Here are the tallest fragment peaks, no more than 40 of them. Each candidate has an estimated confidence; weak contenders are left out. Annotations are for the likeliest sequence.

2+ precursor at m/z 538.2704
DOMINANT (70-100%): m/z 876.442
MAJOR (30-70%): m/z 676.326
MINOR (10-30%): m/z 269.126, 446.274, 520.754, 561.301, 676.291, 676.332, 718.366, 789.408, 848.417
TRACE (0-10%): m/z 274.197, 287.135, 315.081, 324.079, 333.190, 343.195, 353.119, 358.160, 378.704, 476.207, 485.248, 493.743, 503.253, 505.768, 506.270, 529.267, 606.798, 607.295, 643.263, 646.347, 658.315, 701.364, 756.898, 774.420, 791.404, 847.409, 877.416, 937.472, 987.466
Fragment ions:
  269.13 b3-H2O
  287.14 b3
  446.27 y4
  493.74 y9-H2O(2+)
  529.27 parent-H2O(2+)
  561.30 y5
  658.32 y6-H2O
  676.33 y6
  789.41 y7
  876.44 y8
  987.47 y9-NH3
Suggested sequence: AQSLDDTIGR
Confidence: 0.99
PTMs: none; Formula: C43H74N14O18; Monoisotopic mass: 1074.5306 Da; Explained intensity: 52%; Backbone bonds with an ion: 5 of 9; Species: Caulobacter vibrioides; Observed mass: 1074.526 Da

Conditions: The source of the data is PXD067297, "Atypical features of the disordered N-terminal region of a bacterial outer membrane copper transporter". Species: Caulobacter vibrioides NA1000. The sample: strain: NA1000; medium: PYE. Cleaved with trypsin. Source instrument: timsTOF Pro.